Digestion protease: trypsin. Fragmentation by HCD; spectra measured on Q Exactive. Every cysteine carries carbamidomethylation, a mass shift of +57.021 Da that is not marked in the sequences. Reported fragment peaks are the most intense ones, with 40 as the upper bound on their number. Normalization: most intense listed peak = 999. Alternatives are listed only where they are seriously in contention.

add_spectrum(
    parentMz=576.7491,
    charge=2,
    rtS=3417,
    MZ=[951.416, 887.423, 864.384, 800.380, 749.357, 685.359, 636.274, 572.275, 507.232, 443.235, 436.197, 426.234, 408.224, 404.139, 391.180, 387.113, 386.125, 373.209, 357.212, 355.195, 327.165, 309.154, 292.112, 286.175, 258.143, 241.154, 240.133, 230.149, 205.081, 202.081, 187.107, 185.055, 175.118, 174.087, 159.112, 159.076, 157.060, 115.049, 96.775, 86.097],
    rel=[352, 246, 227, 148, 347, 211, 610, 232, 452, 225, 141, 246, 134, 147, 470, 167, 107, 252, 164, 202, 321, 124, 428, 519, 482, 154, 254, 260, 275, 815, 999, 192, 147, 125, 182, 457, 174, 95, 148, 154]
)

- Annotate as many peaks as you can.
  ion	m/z
L/I immonium	86.097
a2	174.087
y1	175.118
b2-17	185.055
b2	202.081
b4-18	386.125
b4-17	387.113
b4	404.139
y3	436.197
y4-64	443.235
y4	507.232
y5-64	572.275
y5	636.274
y6-64	685.359
y6	749.357
y7	864.384
y8-64	887.423
y8	951.416

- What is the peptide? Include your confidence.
  SNSDLEANM[Oxidation]R [99%]

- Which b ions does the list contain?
  b2 and b4.

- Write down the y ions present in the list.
  y1, y3, y4, y5, y6, y7 and y8.

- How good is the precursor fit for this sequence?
  The deviation from the calculated m/z of 576.7511 is -3.5 ppm.

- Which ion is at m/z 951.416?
  Peak at m/z 951.416, assigned y8: the last 8 residues (SDLEANMR), charge 1+.